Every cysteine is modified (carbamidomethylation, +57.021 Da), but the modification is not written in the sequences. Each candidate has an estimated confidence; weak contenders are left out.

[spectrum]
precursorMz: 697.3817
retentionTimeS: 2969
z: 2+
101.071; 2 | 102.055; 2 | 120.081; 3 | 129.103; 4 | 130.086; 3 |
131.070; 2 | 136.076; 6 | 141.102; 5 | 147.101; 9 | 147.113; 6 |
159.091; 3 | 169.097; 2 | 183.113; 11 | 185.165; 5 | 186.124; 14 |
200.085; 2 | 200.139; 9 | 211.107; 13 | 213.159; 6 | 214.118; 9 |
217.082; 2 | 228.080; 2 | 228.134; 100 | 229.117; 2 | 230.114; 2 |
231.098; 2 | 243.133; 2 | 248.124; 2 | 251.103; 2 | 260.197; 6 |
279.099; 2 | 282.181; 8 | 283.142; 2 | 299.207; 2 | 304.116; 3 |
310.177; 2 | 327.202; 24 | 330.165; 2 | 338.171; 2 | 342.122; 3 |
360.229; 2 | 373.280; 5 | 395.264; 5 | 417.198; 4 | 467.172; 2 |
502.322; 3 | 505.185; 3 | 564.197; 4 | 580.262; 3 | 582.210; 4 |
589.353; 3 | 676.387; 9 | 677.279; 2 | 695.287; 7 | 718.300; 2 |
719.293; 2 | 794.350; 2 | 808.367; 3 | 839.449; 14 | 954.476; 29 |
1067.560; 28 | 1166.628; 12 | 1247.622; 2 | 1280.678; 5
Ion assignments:
102.055	Imm-E
129.103	y1-H2O+
130.086	y1-NH3+
136.076	Imm-Y
147.113	y1+
185.165	int(VL-CO)
186.124	int(NV-CO)
200.139	a2+
211.107	b2-NH3+
213.159	int(VL)
214.118	int(NV)
217.082	int(SE)
228.134	b2+
229.117	int(LD)
243.133	int(EI)
251.103	int(YS)
260.197	y2+
279.099	int(DY)
299.207	a3+
304.116	int(SSE)
310.177	b3-NH3+
327.202	b3+
330.165	int(SEI)
373.280	y3+
417.198	int(SSEI)
502.322	y4+
589.353	y5+
676.387	y6+
839.449	y7+
954.476	y8+
1067.560	y9+
1166.628	y10+
1280.678	y11+
Possible identities:
1) INVLDYSSEILK - confident, 99%
PTMs: none | Chemical formula: C63H104N14O21 | Share of listed intensity explained: 76% | Bonds covered: 11 of 11 | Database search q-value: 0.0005 | Precursor neutral mass: 1392.749 Da | Order taken from the database: none

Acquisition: Peptides were generated by digestion with trypsin. Setup: Q Exactive HF, HCD.